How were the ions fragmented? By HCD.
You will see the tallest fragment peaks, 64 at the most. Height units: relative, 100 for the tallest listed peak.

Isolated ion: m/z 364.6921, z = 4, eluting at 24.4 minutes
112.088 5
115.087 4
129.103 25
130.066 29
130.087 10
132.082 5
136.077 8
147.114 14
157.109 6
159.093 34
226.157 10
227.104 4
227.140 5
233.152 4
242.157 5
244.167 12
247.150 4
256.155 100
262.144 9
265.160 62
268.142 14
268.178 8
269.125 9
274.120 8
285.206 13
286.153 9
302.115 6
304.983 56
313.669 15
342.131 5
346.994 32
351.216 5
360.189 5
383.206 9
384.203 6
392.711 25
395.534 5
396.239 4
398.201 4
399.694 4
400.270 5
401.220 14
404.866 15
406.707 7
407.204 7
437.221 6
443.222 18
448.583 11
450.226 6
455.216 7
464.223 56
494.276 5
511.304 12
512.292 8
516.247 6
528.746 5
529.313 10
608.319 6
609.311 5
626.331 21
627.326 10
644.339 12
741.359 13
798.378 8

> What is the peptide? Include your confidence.
* KPREDWDEPKR: 0.99

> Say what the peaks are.
y3 +PKR	400.270
y4 +E	529.313
y4^2+	265.160
y5 +D	644.339
y10^3+	443.222
b2 +KP	226.157
b4 +RE	511.304
b4^2+	256.155
b5 +D	626.331
b5^2+	313.669
b6^2+ +W	406.707
b7^2+ +D	464.223
b8^2+ +E	528.746
y1-H2O	157.109
y2-H2O	285.206
y4-NH3	512.292
y6-NH3^2+	407.204
b4-NH3	494.276
b4-H2O^2+	247.150
b5-H2O	608.319
b7-H2O^2+	455.216
p-H2O^4+	360.189
internal EP	227.104
internal RE-H2O	268.142
internal DW-CO	274.120
internal RE	286.153
internal DW	302.115
internal DEP	342.131
internal PRE	383.206
immonium R-NH3	112.088
immonium W	159.093

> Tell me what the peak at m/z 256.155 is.
The peak at m/z 256.155 is the ion b4^2+, which here means the first 4 residues (KPRE), charge 2+.

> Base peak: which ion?
At m/z 256.155 the ion is b4^2+, which denotes the first 4 residues (KPRE), charge 2+.

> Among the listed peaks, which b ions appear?
b2, b4, b5, b6, b7 and b8.